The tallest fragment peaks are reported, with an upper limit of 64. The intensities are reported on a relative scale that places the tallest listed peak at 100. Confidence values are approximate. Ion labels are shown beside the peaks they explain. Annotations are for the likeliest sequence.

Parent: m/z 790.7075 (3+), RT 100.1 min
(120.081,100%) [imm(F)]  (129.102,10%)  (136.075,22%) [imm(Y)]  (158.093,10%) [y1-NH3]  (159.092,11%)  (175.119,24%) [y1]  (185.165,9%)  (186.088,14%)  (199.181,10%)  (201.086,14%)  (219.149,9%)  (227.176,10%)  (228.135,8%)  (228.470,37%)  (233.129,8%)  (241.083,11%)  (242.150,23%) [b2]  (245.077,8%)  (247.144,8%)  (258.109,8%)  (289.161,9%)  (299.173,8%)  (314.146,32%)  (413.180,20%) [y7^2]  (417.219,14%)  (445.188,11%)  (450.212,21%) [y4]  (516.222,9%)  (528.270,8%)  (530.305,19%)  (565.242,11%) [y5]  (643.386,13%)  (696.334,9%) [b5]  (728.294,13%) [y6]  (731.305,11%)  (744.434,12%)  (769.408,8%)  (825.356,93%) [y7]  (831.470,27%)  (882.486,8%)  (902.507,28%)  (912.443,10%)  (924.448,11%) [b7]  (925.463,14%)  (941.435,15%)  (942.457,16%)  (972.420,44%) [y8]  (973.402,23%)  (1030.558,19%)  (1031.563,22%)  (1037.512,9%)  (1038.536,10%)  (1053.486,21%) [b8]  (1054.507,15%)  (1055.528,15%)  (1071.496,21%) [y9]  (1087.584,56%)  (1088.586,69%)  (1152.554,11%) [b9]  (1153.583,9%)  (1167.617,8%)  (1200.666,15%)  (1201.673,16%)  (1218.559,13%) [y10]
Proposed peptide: IQYYQLDEVFVFPYDMGSR (99%)
Mods: none; Molecular formula: C111H156N24O32S; Calculated monoisotopic mass: 2369.1038 Da; Error: -1.3 ppm; Matched intensity: 39%; Cleavages seen: 12 of 18; From protein: Palmitoyltransferase ZDHHC6 (ZDHHC6, Q9H6R6); Position in protein: 250-268; Precursor neutral mass: 2369.101 Da; Stretches of unproven order: I1-Q2, Y3-Q5, L6-D7, M16-S18

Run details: The sample was obtained from Homo sapiens. Sample conditions: strain: HEK-293T; material: nuclear extract; extract: mNeonGreen-Trap immunoprecipitation. Protease for the digest: trypsin. Instrument used: Orbitrap Exploris 480. Fragmentation used: HCD.